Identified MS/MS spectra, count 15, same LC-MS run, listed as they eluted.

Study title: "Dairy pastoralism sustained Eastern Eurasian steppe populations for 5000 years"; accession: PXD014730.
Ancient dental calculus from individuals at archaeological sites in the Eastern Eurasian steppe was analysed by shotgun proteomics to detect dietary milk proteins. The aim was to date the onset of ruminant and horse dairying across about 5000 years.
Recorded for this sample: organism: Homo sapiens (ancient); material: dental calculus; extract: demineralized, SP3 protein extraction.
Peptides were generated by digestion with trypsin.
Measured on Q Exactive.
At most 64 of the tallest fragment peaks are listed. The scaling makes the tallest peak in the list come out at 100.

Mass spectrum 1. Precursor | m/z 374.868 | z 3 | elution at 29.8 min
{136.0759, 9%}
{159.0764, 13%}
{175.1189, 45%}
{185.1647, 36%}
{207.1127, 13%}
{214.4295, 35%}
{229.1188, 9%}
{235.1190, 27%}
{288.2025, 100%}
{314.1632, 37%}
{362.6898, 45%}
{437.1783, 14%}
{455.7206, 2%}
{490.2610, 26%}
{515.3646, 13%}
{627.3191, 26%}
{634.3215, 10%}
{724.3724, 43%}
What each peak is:
m/z 175.12: y(1) +R
m/z 288.20: y(2) +L
m/z 490.26: y(4) +SD
m/z 627.32: y(5) +H
m/z 314.16: y(5) 2+
m/z 724.37: y(6) +P
m/z 362.69: y(6) 2+
m/z 455.72: y(8) 2+ +DA
m/z 185.16: a(2)
m/z 229.12: LD internal
m/z 235.12: PH internal
m/z 437.18: PHSD internal
Candidate peptides:
1. VLDAPHSDLR - very high
Theoretical neutral mass: 1121.5829 Da
Precursor neutral mass: 1121.582 Da

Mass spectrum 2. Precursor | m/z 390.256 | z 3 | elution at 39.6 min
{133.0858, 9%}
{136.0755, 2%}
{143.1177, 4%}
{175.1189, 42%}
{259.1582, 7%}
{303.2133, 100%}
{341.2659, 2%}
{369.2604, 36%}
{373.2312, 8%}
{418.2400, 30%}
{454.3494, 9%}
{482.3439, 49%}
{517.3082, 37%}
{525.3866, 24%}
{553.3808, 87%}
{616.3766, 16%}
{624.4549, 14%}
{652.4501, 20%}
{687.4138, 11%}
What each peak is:
m/z 175.12: y(1) +R
m/z 303.21: y(2) +K
m/z 418.24: y(3) +D
m/z 517.31: y(4) +V
m/z 259.16: y(4) 2+
m/z 616.38: y(5) +V
m/z 687.41: y(6) +A
m/z 369.26: b(3) +RVL
m/z 482.34: b(4) +L
m/z 553.38: b(5) +A
m/z 652.45: b(6) +V
m/z 341.27: a(3)
m/z 454.35: a(4)
m/z 525.39: a(5)
m/z 624.45: a(6)
Candidate peptides:
1. RVLLAVVDKR - very high
Theoretical neutral mass: 1167.7452 Da
Precursor neutral mass: 1167.746 Da

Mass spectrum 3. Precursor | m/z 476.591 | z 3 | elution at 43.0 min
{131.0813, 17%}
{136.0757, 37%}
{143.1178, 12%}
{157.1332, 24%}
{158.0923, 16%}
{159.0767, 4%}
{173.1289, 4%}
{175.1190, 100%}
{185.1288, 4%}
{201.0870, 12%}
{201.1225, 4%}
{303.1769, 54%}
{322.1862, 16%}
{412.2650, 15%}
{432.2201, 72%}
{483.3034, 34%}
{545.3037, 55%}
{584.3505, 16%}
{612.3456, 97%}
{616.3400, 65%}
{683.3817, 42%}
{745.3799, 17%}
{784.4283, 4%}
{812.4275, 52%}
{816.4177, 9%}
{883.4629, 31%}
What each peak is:
m/z 175.12: y(1) +R
m/z 303.18: y(3) +GA
m/z 432.22: y(4) +E
m/z 545.30: y(5) +I
m/z 616.34: y(6) +A
m/z 745.38: y(7) +E
m/z 816.42: y(8) +A
m/z 412.27: b(4)
m/z 483.30: b(5) +A
m/z 612.35: b(6) +E
m/z 683.38: b(7) +A
m/z 812.43: b(8) +E
m/z 883.46: b(9) +A
m/z 158.09: y(1)-NH3
m/z 584.35: a(6)
m/z 784.43: a(8)
m/z 157.13: AL-CO internal
m/z 185.13: AL internal
m/z 201.09: AE internal
Candidate peptides:
1. RAALAEAEAIEGAR - very high
Theoretical neutral mass: 1426.7528 Da
Precursor neutral mass: 1426.751 Da

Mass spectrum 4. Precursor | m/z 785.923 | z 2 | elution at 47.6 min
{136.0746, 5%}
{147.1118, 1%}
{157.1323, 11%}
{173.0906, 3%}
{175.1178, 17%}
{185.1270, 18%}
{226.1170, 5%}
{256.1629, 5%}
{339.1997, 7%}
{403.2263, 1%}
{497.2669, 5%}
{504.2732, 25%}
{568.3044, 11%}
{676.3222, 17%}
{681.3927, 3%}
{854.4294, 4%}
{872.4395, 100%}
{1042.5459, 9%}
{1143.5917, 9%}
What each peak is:
m/z 147.11: y(1) +K
m/z 403.23: y(4) +QAG
m/z 504.27: y(5) +T
m/z 676.32: y(7) +GD
m/z 872.44: y(9) +PV
m/z 1042.55: y(11) +GI
m/z 1143.59: y(12) +T
m/z 185.13: b(2) +AL
m/z 256.16: b(3) +A
m/z 854.43: y(9)-H2O
m/z 339.20: b(4)-H2O
m/z 568.30: b(7)-H2O
m/z 681.39: b(8)-H2O
m/z 157.13: a(2)
m/z 173.09: AT internal
Candidate peptides:
1. ALATATGIPVGDTQAGK - very high
Theoretical neutral mass: 1569.8362 Da
Precursor neutral mass: 1569.831 Da

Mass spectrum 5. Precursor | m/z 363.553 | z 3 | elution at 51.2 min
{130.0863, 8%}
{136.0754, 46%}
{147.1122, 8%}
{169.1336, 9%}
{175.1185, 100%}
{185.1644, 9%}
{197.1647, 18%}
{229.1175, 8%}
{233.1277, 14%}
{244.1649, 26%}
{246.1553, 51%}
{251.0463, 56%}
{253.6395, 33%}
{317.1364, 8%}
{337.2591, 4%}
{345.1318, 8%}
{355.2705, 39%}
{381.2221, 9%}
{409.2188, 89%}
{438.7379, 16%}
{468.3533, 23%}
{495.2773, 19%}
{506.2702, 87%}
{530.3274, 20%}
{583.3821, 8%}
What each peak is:
m/z 175.12: y(1) +R
m/z 246.16: y(2) +A
m/z 409.22: y(3) +Y
m/z 506.27: y(4) +P
m/z 253.64: y(4) 2+
m/z 355.27: b(3) +KLL
m/z 468.35: b(4) +L
m/z 583.38: b(5) +D
m/z 337.26: b(3)-H2O
m/z 169.13: b(3)-H2O 2+
m/z 229.12: LD internal
m/z 136.08: Imm-Y
Candidate peptides:
1. KLLLDPYAR - very high
Theoretical neutral mass: 1087.6390 Da
Precursor neutral mass: 1087.637 Da

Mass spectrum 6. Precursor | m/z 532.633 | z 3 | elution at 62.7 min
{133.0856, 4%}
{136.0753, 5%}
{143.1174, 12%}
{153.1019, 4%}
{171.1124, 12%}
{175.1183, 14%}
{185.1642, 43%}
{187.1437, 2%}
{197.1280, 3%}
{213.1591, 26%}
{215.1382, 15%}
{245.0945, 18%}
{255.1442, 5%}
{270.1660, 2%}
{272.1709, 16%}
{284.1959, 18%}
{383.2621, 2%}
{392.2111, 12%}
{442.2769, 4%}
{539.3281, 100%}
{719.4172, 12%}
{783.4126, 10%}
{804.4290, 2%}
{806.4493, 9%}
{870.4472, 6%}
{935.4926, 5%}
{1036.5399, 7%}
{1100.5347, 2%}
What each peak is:
m/z 175.12: y(1) +R
m/z 272.17: y(2) +P
m/z 442.28: y(4) +GI
m/z 539.33: y(5) +P
m/z 270.17: y(5) 2+
m/z 783.41: y(7) +PM(ox)
m/z 392.21: y(7) 2+
m/z 870.45: y(8) +S
m/z 1100.53: y(10) +TE
m/z 213.16: b(2) +IV
m/z 284.20: b(3) +A
m/z 383.26: b(4) +V
m/z 255.14: y(2)-NH3
m/z 719.42: y(7)-CH4SO
m/z 806.45: y(8)-CH4SO
m/z 935.49: y(9)-CH4SO
m/z 1036.54: y(10)-CH4SO
m/z 185.16: a(2)
m/z 143.12: VA-CO internal
m/z 171.11: VA internal
m/z 187.14: LT-CO internal
m/z 197.13: LT-H2O internal
m/z 215.14: LT internal
m/z 245.09: PM(ox) internal
Candidate peptides:
1. IVAVLTESPM(ox)PGIPR - very high
Theoretical neutral mass: 1594.8753 Da
Precursor neutral mass: 1594.877 Da

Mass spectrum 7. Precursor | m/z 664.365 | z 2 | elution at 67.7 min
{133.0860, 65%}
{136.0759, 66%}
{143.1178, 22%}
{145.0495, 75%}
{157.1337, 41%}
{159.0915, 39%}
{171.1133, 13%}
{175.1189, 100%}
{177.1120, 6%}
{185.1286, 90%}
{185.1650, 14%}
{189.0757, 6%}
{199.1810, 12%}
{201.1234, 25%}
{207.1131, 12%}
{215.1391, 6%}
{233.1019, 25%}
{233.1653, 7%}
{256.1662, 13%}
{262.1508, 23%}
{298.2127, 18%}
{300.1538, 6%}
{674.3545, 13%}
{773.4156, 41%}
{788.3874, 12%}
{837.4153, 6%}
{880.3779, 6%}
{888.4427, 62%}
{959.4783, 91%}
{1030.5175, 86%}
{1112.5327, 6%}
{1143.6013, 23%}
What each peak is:
m/z 175.12: y(1) +R
m/z 773.42: y(7)
m/z 888.44: y(8) +D
m/z 959.48: y(9) +A
m/z 1030.52: y(10) +A
m/z 1143.60: y(11) +L
m/z 185.13: b(2) +LA
m/z 298.21: b(3) +L
m/z 157.13: a(2)
m/z 256.17: ALA internal
Candidate peptides:
1. LALAADVDELAAR - very high
Theoretical neutral mass: 1326.7143 Da
Precursor neutral mass: 1326.715 Da

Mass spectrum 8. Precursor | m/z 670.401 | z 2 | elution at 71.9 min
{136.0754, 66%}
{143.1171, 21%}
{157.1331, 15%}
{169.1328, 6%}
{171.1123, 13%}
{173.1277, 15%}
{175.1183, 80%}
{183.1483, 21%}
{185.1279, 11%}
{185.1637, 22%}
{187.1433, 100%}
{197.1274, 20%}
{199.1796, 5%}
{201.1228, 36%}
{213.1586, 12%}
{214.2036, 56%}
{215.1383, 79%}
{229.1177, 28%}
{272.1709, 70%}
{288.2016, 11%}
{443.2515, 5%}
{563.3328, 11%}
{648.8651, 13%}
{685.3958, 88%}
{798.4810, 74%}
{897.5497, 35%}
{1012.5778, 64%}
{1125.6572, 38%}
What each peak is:
m/z 175.12: y(1) +R
m/z 272.17: y(2) +P
m/z 685.40: y(6)
m/z 798.48: y(7) +I
m/z 897.55: y(8) +V
m/z 1012.58: y(9) +D
m/z 1125.66: y(10) +L
m/z 563.33: y(10) 2+
m/z 215.14: b(2) +TL
m/z 443.25: b(4) +LD
m/z 197.13: b(2)-H2O
m/z 187.14: a(2)
m/z 143.12: IG-CO internal
m/z 171.11: IG internal
m/z 185.16: VI-CO internal
m/z 201.12: LD-CO internal
m/z 213.16: VI internal
m/z 229.12: LD internal
Candidate peptides:
1. TLLDVIGKVEPR - very high
Theoretical neutral mass: 1338.7871 Da
Precursor neutral mass: 1338.787 Da

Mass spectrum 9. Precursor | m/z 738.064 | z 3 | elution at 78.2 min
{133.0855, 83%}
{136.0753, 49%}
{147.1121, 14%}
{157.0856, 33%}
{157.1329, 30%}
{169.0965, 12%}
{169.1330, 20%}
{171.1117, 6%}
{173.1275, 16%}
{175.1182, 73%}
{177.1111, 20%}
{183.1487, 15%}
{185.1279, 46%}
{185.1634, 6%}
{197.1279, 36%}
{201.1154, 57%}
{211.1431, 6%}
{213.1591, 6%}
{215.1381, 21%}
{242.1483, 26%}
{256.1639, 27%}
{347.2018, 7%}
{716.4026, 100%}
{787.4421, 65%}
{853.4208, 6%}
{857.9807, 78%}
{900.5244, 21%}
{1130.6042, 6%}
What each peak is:
m/z 175.12: y(1) +R
m/z 347.20: y(3) +TA
m/z 716.40: y(7)
m/z 787.44: y(8) +A
m/z 900.52: y(9) +L
m/z 1130.60: y(11) +TE
m/z 185.13: b(2) +LA
m/z 256.16: b(3) +A
m/z 157.13: a(2)
m/z 197.13: LT-H2O internal
m/z 215.14: LT internal
m/z 242.15: LAG internal
Candidate peptides:
1. LAALTPEDVTATELAGQAITAR - high
Theoretical neutral mass: 2211.1747 Da
Precursor neutral mass: 2211.170 Da

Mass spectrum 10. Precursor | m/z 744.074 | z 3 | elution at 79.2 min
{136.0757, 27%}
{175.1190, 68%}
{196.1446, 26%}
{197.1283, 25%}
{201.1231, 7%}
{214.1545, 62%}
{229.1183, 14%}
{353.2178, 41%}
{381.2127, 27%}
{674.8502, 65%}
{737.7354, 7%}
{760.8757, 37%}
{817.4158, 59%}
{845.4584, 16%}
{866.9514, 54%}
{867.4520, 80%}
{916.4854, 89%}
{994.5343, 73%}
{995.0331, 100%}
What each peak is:
m/z 175.12: y(1) +R
m/z 845.46: y(7)
m/z 674.85: y(12) 2+
m/z 760.88: y(14) 2+ +GD
m/z 817.42: y(15) 2+ +L
m/z 866.95: y(16) 2+ +V
m/z 916.49: y(17) 2+ +V
m/z 994.53: y(19) 2+ +GV
m/z 381.21: b(4)-H2O
m/z 201.12: TV internal
m/z 229.12: ID internal
m/z 867.45: y(16) 2+ iso1
m/z 995.03: y(19) 2+ iso1
Candidate peptides:
1. EIGVVVLGDFAGIDEGQTVRR - high
Theoretical neutral mass: 2229.1753 Da
Precursor neutral mass: 2229.200 Da

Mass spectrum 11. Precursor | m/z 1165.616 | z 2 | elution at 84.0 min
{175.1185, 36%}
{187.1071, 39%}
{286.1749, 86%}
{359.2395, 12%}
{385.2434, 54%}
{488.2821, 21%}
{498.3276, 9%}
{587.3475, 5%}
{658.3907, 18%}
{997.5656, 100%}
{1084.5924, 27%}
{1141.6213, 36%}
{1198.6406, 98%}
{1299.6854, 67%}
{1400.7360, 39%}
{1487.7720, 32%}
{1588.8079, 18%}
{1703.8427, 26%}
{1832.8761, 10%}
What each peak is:
m/z 175.12: y(1) +R
m/z 359.24: y(3) +AL
m/z 488.28: y(4) +E
m/z 587.35: y(5) +V
m/z 658.39: y(6) +A
m/z 997.57: y(9) +PLE
m/z 1084.59: y(10) +S
m/z 1141.62: y(11) +G
m/z 1198.64: y(12) +G
m/z 1299.69: y(13) +T
m/z 1400.74: y(14) +T
m/z 1487.77: y(15) +S
m/z 1588.81: y(16) +T
m/z 1703.84: y(17) +D
m/z 1832.88: y(18) +E
m/z 187.11: b(2) +SV
m/z 286.17: b(3) +V
m/z 385.24: b(4) +V
m/z 498.33: b(5) +L
Candidate peptides:
1. SVVVLEDTSTTGGSPLEAVEALR - very high
Theoretical neutral mass: 2329.2013 Da
Precursor neutral mass: 2329.217 Da

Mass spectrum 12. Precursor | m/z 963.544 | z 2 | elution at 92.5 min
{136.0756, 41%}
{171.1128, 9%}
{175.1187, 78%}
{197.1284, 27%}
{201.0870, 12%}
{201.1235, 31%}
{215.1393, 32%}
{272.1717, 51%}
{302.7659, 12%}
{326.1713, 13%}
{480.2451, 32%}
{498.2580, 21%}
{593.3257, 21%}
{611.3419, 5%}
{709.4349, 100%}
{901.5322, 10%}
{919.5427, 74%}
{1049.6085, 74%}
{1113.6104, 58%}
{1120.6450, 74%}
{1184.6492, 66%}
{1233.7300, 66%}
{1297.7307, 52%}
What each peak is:
m/z 175.12: y(1) +R
m/z 272.17: y(2) +P
m/z 709.43: y(6)
m/z 1113.61: y(10)
m/z 1184.65: y(11) +A
m/z 1297.73: y(12) +I
m/z 201.09: b(2) +EA
m/z 1049.61: y(10)-CH4SO
m/z 1120.65: y(11)-CH4SO
m/z 1233.73: y(12)-CH4SO
m/z 498.26: b(5)-H2O
m/z 611.34: b(6)-H2O
m/z 197.13: LT-H2O internal
m/z 201.12: SL internal
m/z 215.14: LT internal
Candidate peptides:
1. EALTTIIAGM(ox)SLPNLLPR - high
Theoretical neutral mass: 1925.0656 Da
Precursor neutral mass: 1925.073 Da

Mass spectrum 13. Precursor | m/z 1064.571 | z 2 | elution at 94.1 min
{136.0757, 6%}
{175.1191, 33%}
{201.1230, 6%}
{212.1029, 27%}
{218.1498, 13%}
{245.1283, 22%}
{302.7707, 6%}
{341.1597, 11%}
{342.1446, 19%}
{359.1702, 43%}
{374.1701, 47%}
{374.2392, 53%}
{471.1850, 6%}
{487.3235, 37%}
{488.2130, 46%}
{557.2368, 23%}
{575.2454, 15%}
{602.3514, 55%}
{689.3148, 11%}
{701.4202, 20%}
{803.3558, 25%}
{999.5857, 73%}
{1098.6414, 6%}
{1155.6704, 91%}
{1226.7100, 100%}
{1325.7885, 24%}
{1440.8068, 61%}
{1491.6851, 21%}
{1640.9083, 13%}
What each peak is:
m/z 218.15: y(2) +AK
m/z 374.24: y(4) +GV
m/z 487.32: y(5) +I
m/z 602.35: y(6) +D
m/z 701.42: y(7) +V
m/z 999.59: y(10) +GQL
m/z 1098.64: y(11) +V
m/z 1155.67: y(12) +G
m/z 1226.71: y(13) +A
m/z 1325.79: y(14) +V
m/z 1440.81: y(15) +D
m/z 1640.91: y(17) +SI
m/z 212.10: b(2) +NP
m/z 359.17: b(3) +F
m/z 488.21: b(4) +E
m/z 575.25: b(5) +S
m/z 803.36: b(7) +ID
m/z 201.12: y(2)-NH3
m/z 341.16: b(3)-H2O
m/z 342.14: b(3)-NH3
m/z 471.19: b(4)-NH3
m/z 557.24: b(5)-H2O
m/z 245.13: PF internal
m/z 374.17: PFE internal
m/z 689.31: PFESID internal
Candidate peptides:
1. NPFESIDVAGVGQLVDIGVAK - very high
Theoretical neutral mass: 2127.1212 Da
Precursor neutral mass: 2127.127 Da

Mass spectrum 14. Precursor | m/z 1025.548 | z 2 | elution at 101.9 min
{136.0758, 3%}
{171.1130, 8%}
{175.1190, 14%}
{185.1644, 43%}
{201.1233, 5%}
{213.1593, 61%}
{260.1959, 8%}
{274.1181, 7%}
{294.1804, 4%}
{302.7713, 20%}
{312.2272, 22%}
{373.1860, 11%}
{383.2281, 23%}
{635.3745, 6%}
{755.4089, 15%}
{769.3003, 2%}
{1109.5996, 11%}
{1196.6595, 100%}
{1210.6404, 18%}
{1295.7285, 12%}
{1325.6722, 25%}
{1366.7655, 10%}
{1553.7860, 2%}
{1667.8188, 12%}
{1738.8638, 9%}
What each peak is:
m/z 260.20: y(2) +LK
m/z 635.37: y(5) +FDI
m/z 1109.60: y(9)
m/z 1210.64: y(10) +T
m/z 1325.67: y(11) +D
m/z 1553.79: y(13) +DL
m/z 1667.82: y(15) +GG
m/z 1738.86: y(16) +A
m/z 213.16: b(2) +VI
m/z 312.23: b(3) +V
m/z 185.16: a(2)
m/z 171.11: VA internal
Candidate peptides:
1. VIVAGGDLDTFQQAFDILK - very high
Theoretical neutral mass: 2049.0783 Da
Precursor neutral mass: 2049.081 Da

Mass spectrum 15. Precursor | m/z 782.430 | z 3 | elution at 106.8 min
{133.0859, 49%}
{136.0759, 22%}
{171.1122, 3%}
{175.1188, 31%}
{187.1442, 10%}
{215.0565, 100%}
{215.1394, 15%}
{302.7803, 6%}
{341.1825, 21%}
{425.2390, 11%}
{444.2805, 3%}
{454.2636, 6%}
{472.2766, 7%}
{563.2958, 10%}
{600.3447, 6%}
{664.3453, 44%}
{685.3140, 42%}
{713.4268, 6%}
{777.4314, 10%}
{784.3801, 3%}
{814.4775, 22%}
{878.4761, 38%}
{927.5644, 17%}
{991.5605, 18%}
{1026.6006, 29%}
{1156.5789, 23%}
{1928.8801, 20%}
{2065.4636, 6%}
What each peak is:
m/z 175.12: y(1) +R
m/z 563.30: y(4) +QM(ox)L
m/z 664.35: y(5) +T
m/z 777.43: y(6) +I
m/z 878.48: y(7) +T
m/z 991.56: y(8) +L
m/z 215.14: b(2) +LT
m/z 472.28: b(5) +GSI
m/z 1156.58: b(13)
m/z 600.34: y(5)-CH4SO
m/z 713.43: y(6)-CH4SO
m/z 814.48: y(7)-CH4SO
m/z 927.56: y(8)-CH4SO
m/z 341.18: b(4)-H2O
m/z 454.26: b(5)-H2O
m/z 187.14: a(2)
m/z 444.28: a(5)
Candidate peptides:
1. LTGSIPAGATATDVVLTITQM(ox)LR - high
Theoretical neutral mass: 2344.2672 Da
Precursor neutral mass: 2344.268 Da